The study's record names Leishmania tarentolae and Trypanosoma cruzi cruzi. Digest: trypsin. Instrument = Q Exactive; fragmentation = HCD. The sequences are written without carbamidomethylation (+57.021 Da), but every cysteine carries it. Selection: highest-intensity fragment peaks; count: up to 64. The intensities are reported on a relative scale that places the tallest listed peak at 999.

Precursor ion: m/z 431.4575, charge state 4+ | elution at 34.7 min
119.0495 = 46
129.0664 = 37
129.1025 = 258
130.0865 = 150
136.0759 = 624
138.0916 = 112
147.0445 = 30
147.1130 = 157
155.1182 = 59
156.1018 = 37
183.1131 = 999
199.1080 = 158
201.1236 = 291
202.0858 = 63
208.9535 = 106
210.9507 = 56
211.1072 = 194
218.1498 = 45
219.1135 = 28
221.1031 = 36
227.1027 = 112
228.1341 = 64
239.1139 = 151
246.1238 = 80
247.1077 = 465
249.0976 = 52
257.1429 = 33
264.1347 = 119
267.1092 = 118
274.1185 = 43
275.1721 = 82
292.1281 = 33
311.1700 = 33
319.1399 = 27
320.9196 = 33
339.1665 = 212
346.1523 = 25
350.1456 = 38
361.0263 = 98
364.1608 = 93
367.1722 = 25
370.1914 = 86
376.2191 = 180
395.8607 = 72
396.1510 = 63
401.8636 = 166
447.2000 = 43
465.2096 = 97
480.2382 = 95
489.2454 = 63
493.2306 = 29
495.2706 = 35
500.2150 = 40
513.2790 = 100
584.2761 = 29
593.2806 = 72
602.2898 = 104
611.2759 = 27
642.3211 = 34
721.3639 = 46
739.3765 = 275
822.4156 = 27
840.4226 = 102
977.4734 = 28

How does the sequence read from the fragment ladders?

The neutral mass of the precursor (m/z 431.4575, 4+) is 1721.801 Da.

y ladder (C-terminus first), start = water + proton (19.018):
y1 147.1130: +128.0952 = K
y2 218.1498: +71.0368 = A
y3 275.1721: +57.0223 = G
y4 376.2191: +101.0470 = T
y5 513.2790: +137.0599 = H
y6 642.3211: +129.0421 = E
y7 739.3765: +97.0554 = P
y8 840.4226: +101.0461 = T
y9 977.4734: +137.0508 = H
Difference between MH+ and the last y ion: 745.33 = an unread stretch

Combined: [745.33 Da]HTPEHTGAK. These steps give only the mass of each gap.

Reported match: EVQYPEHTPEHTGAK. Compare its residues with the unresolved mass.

Gap 745.33 -> EVQYPE (745.328)
Total: 1721.801 Da calculated, 1721.801 Da from the precursor.

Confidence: 0.99
Annotation: {"129.0664": "int GA", "129.1025": "y1-H2O", "130.0865": "y1-NH3", "136.0759": "Y immonium", "138.0916": "y3++", "147.1130": "y1", "199.1080": "int TP", "201.1236": "a2", "211.1072": "b2-H2O", "218.1498": "y2", "221.1031": "int HT-H2O", "227.1027": "int PE", "228.1341": "int VQ", "239.1139": "int HT", "249.0976": "int EH-H2O", "257.1429": "y5++", "264.1347": "int QY-CO", "267.1092": "int EH", "275.1721": "y3", "292.1281": "int QY", "339.1665": "b3-H2O", "346.1523": "int PEH-H2O", "364.1608": "int PEH", "367.1722": "int HTGA", "370.1914": "y7++", "376.2191": "y4", "401.8636": "y11+++", "465.2096": "int PEHT", "480.2382": "y9-H2O++", "489.2454": "y9++", "495.2706": "y5-H2O", "513.2790": "y5", "593.2806": "y11-H2O++", "602.2898": "y11++", "642.3211": "y6", "721.3639": "y7-H2O", "739.3765": "y7", "822.4156": "y8-H2O", "840.4226": "y8", "977.4734": "y9"}